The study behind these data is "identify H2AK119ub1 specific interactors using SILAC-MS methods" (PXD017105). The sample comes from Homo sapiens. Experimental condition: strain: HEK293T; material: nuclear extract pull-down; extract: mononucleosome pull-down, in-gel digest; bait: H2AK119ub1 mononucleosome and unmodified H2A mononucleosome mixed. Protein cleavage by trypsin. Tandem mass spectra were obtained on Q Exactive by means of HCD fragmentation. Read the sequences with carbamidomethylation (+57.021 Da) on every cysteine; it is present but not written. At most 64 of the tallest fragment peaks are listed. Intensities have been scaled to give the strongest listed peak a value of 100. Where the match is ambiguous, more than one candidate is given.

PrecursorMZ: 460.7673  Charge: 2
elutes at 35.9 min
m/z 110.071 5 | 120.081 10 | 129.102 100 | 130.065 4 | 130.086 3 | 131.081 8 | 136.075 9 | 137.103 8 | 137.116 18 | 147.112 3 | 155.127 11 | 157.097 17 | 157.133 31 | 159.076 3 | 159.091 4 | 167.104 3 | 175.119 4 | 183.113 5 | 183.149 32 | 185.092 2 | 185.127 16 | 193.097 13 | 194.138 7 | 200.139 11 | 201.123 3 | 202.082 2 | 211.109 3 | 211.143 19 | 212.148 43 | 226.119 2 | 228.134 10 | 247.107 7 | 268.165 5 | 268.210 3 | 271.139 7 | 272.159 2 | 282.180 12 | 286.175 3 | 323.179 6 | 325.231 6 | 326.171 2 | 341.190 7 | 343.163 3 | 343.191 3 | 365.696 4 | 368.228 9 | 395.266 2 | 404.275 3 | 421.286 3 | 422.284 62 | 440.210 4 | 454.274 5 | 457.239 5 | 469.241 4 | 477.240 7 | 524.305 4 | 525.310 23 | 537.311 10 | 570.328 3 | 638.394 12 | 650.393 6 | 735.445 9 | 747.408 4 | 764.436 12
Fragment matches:
155.127  y1 +K[+8.0142]
212.148  y2 +G
325.231  y3 +L
422.284  y4 +P
537.311  y5 +D
650.393  y6 +L
764.436  y7 +N
157.097  b2 +GV
271.139  b3 +N
137.116  y1-18
194.138  y2-18
404.275  y4-18
747.408  y7-17
129.102  a2
183.149  internal PL-28
200.139  internal NL-28
211.143  internal PL
228.134  internal NL
268.165  internal PLG
326.171  internal LDP
343.163  internal NLD
440.210  internal NLDP
Ranking:
1. GVNLDPLGK[+8.0142], firm
Mods: a heavy SILAC label on K9
Theoretical neutral mass: 919.5218 Da
Precursor mass error: -1.9 ppm
Intensity explained: 59%
Bonds covered: 7 of 8
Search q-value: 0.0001
Source protein: 28S rRNA (cytosine(4447)-C(5))-methyltransferase (NOP2, P46087)
Location: 332-340
Protein's organism: Homo sapiens
Measured neutral mass: 919.520 Da